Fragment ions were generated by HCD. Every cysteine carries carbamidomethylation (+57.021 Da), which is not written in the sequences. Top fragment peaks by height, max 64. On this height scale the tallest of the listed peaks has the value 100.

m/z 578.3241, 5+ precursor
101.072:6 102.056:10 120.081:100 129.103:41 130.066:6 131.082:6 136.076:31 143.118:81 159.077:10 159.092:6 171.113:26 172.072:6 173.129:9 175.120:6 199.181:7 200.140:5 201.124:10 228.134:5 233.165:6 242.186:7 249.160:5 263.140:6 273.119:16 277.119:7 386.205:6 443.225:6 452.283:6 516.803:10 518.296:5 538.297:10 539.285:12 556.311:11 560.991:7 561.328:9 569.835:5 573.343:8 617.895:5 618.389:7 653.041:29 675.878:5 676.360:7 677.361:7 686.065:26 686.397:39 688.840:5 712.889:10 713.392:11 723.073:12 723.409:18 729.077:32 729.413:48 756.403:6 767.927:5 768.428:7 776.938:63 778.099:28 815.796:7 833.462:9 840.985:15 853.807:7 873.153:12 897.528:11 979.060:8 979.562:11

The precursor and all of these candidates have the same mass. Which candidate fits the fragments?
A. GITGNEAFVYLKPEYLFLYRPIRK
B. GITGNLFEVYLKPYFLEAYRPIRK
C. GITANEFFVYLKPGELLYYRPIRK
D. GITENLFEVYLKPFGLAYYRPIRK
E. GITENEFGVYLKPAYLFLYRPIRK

Answer: B (GITGNLFEVYLKPYFLEAYRPIRK). Compare the matched b and y ions: 4 for A, 18 for B, 1 for C, 1 for D and 2 for E.

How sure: 0.99
Peak identities:
E immonium 102.056
F immonium 120.081
y1-H2O+ 129.103
int(TG-CO) 131.082
Y immonium 136.076
a2+ 143.118
int(TG) 159.077
b2+ 171.113
int(GN) 172.072
y3-NH3++ 200.140
int(NL) 228.134
int(LK) 242.186
int(VY) 263.140
int(TGN) 273.119
int(FE) 277.119
int(ITGN) 386.205
b5+ 443.225
y7++ 452.283
y8++ 516.803
y12+++ 518.296
b6-H2O+ 538.297
b6-NH3+ 539.285
b6+ 556.311
y13+++ 560.991
y13+++ iso1 561.328
y9++ 573.343
y15+++ 653.041
y16+++ 686.065
y16+++ iso1 686.397
y17+++ 729.077
y17+++ iso1 729.413
y12-H2O++ 767.927
y12-NH3++ 768.428
y12++ 776.938
y18+++ 778.099
y19+++ 815.796
y13++ 840.985
y20+++ 853.807
y14++ 897.528
y15++ 979.060
y15++ iso1 979.562